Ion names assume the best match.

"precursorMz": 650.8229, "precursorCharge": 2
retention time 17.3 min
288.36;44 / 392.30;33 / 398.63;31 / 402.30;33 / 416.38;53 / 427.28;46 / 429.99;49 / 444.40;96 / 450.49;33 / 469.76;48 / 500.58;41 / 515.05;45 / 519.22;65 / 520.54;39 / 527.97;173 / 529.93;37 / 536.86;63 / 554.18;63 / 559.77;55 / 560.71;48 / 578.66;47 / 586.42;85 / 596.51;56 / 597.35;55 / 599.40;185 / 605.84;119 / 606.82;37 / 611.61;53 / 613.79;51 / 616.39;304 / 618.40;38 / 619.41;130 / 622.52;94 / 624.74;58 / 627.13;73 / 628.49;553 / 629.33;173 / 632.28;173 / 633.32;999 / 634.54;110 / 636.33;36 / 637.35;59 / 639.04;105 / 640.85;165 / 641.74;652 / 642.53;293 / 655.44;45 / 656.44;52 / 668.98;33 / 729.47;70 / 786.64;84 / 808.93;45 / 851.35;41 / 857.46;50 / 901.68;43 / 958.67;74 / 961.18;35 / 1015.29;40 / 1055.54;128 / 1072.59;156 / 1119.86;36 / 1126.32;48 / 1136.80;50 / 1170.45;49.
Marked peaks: y4 = 444.40; y6 +PS = 628.49; y7 +T = 729.47; y8 +G = 786.64; y9 +N(deam) = 901.68; y10 +G = 958.67; y12 +GG = 1072.59; y12 2+ = 536.86; b10 = 857.46; b12 +PT = 1055.54; y4-NH3 = 427.28; y12-H2O 2+ = 527.97; b8-H2O = 655.44; b8-NH3 = 656.44; prec-H2O 2+ = 641.74; y6 iso1 = 629.33
Peptide matches: {"VEGGGN(deam)GTPSPTVK": "99%"}
PTMs: deamidation on N6; Mass error: +0.5 ppm; Backbone bonds with an ion: 8 of 13; Precursor neutral mass: 1299.631 Da; Stretches of unproven order: V1-E2, P9-S10, P11-T12, V13-K14

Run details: The biological material was derived from Verticillium longisporum. The study compares the secreted proteins (exoproteome) of the vascular plant pathogen Verticillium longisporum grown in different media, including non-plant media, pectin-rich simulated xylem medium and xylem sap extracted from Brassica napus. Pre-grown mycelium was shifted into each medium for four days, and supernatant proteins were analysed by gel-based label-free LC-MS/MS. Conditions of this sample: strain: Vl43; material: culture supernatant (exoproteome); medium: simulated xylem medium; time: 4 days in test medium after 4 days pre-culture. Enzyme used for proteolysis: trypsin. Measured on LTQ Orbitrap Velos (CID). MS2 resolution: low (0.5 m/z tolerance).